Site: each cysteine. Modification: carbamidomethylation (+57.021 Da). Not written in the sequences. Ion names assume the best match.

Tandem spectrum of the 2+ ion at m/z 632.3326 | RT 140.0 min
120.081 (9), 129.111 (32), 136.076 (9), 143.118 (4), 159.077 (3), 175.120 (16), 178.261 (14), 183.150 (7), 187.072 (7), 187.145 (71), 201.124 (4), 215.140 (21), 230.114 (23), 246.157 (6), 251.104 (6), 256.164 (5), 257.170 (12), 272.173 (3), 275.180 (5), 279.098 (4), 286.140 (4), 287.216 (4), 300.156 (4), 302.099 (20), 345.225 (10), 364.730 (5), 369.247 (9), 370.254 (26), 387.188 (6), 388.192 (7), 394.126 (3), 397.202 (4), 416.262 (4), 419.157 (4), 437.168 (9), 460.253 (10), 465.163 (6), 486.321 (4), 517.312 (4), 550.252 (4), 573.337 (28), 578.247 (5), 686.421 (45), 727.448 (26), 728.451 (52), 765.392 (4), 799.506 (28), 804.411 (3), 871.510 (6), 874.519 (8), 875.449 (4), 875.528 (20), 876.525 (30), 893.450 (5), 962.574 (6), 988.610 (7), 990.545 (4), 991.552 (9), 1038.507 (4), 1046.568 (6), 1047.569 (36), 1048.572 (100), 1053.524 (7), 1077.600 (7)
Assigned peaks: y1 +R (175.120) | y2 +A (246.157) | y3 +V (345.225) | y4 +D (460.253) | y5 +I (573.337) | y6 +I (686.421) | y7 +L (799.506) | y8 +Y (962.574) | y9 +D (1077.600) | b2 +AD (187.072) | b3 +D (302.099) | b4 +Y (465.163) | b5 +L (578.247) | b7 +II (804.411) | a2 (159.077) | a4 (437.168) | a5 (550.252) | int. DVA (286.140) | int. DDY (394.126) | imm Y (136.076)
Candidate: ADDYLIIDVAR
Probability correct: 0.99
Lower-ranked matches: none in contention
Molecular formula: C56H90N14O19 | Monoisotopic mass: 1262.6507 Da | Mass error: -0.0 ppm | Share of listed intensity explained: 27% | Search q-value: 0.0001 | Protein match: Hypothetical conserved protein (RHE_PA00164, Q2K2P8) | Position in protein: 86-96 | Species: Rhizobium etli

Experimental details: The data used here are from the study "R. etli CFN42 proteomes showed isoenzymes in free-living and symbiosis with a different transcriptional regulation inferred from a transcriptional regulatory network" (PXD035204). Material from Rhizobium etli CFN 42 was analysed. Sample conditions: strain: CFN42; material: free-living cells; setting: free-living culture; time: 6 h growth; medium: minimal medium with ammonium chloride and succinate. The enzyme used for digestion was trypsin. The mass spectrometer used was LTQ, with HCD as the fragmentation method.